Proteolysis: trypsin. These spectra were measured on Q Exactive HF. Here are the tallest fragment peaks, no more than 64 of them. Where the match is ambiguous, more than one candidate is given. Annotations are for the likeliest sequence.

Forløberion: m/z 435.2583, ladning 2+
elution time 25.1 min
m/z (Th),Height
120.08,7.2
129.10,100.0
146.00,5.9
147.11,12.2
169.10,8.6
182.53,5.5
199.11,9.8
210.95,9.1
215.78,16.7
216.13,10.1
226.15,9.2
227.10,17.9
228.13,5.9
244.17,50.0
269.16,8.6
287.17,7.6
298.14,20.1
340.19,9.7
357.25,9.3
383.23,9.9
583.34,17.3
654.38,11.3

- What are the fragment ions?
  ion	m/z
y1+	147.11
y2+	244.17
y3+	357.25
y5+	583.34
y6+	654.38
b2+	216.13
b3+	287.17
y1-H2O+	129.10
y2-H2O+	226.15
y7-NH3++	383.23
b2-NH3+	199.11
b3-H2O+	269.16
int. AP	169.10
int. PE	227.10
int. APE	298.14
int. PEL	340.19

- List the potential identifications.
  SKAPELPK, probability 99%